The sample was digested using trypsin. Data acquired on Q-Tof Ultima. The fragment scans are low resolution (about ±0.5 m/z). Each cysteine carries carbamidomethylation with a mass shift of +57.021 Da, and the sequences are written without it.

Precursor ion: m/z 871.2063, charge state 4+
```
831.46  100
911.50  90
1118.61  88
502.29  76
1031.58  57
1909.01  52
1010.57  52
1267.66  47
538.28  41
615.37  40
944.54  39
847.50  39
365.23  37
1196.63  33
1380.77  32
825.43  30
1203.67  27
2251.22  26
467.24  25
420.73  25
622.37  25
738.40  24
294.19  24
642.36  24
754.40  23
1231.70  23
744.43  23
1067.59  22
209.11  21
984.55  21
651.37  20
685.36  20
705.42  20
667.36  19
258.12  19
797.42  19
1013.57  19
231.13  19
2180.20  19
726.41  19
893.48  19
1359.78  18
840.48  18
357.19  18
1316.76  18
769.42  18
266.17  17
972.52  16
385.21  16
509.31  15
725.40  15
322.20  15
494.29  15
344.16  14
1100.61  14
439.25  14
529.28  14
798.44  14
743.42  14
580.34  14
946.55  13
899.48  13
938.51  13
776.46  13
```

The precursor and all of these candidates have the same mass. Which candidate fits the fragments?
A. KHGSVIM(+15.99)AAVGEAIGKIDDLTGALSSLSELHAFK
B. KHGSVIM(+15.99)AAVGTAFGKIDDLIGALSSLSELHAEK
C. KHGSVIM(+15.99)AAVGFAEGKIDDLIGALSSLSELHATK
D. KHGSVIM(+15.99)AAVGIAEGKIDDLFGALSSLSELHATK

Choice A (KHGSVIM(+15.99)AAVGEAIGKIDDLTGALSSLSELHAFK).

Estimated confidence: 0.99
Assignments: 831.46 is y7; 911.50 is b9; 1118.61 is y10; 502.29 is y4; 1031.58 is y9; 1909.01 is b19; 1010.57 is b10; 1267.66 is b13; 615.37 is y5; 944.54 is y8; 365.23 is y3; 1196.63 is b12; 1380.77 is b14; 2251.22 is b23; 420.73 is b8++; 622.37 is b6; 294.19 is y2; 1231.70 is y11; 744.43 is y6; 1067.59 is b11; 1013.57 is y9-H2O; 2180.20 is b22; 726.41 is y6-H2O; 893.48 is b9-H2O or y17-H2O++; 1359.78 is y13; 840.48 is b8; 769.42 is b7; 266.17 is b2; 385.21 is b7++; 509.31 is b5; 1100.61 is y10-H2O